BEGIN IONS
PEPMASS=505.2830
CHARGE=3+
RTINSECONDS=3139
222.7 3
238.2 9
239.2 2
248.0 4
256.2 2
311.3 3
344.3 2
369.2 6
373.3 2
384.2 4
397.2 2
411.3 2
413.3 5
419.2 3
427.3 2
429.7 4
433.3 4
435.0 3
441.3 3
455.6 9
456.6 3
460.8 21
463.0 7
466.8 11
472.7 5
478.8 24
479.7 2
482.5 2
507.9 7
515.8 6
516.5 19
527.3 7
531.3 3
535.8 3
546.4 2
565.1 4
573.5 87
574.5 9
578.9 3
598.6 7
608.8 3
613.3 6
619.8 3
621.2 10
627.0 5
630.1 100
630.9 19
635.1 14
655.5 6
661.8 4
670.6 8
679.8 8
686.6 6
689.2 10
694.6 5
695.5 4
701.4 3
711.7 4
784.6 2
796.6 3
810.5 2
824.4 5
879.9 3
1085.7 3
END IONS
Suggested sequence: (fo)-VKIDQTVEELRR
Confidence in the match: 85%
Molecular formula: C64H112N20O22
Calculated monoisotopic mass: 1512.8260 Da
Precursor error: +0.8 ppm
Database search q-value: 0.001
Source protein: Apolipoprotein A-IV (APOA4, P06727)
Protein positions: 210-221
Organism: Homo sapiens
Observed mass: 1512.827 Da
Order not shown by the fragments: V1-K2, Q5-E9, L10-R11
Peak annotations:
  238.2 b_2-18
  256.2 b_2
  369.2 b_3
  427.3 y_3-17
  515.8 y_8^2
  535.8 b_9^2
  573.5 y_9^2 or y_4
  621.2 y_10-18^2 or y_10-17^2
  630.1 y_10^2
  670.6 b_11^2

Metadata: Origin (species): Homo sapiens. Sample details: material: blood plasma, immunodepleted of 14 abundant proteins. Protease for the digest: trypsin. Instrument used: LTQ Orbitrap Elite. Fragmentation used: CID. MS2 resolution: low (0.5 m/z tolerance).